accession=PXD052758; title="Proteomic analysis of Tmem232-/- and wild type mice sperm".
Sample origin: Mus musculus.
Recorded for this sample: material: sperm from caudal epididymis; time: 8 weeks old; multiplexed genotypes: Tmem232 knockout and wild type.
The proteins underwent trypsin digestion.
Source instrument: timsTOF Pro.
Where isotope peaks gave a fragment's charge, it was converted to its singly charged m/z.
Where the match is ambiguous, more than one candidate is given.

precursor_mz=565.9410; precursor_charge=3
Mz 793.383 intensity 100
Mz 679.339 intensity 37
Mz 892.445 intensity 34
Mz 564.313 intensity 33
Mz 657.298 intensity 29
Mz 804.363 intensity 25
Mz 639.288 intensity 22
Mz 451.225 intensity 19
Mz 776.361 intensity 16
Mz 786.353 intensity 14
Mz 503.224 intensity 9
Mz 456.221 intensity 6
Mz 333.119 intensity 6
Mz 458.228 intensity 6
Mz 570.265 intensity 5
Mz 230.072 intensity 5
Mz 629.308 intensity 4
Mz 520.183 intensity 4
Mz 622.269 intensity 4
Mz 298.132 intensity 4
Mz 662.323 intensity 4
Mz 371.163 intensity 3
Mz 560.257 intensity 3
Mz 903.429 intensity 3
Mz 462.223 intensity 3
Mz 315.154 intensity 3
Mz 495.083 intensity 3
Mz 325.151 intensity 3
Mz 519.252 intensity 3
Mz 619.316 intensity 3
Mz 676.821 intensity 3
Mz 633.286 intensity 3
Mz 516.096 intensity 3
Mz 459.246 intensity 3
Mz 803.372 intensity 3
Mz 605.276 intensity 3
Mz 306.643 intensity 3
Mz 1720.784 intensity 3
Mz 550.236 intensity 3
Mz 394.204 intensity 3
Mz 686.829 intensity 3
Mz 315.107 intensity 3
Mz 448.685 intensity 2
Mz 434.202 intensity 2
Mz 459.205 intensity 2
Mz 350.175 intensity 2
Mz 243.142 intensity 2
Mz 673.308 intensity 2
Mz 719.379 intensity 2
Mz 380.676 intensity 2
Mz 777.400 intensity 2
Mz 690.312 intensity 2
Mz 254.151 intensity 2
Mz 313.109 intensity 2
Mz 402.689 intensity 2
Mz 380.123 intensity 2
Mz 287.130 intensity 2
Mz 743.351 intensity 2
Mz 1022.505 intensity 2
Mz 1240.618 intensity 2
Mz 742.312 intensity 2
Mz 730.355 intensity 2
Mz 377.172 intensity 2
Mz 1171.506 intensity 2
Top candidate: YNATKSQVFDHETR [weak]
Explained peaks: 657.30 y5 | 804.36 y6 | 402.69 y6^2 | 903.43 y7 | 793.38 b7 | 892.45 b8 | 639.29 y5-H2O | 786.35 y6-H2O | 776.36 b7-NH3 | 1022.51 b9-NH3 | 560.26 p-NH3^3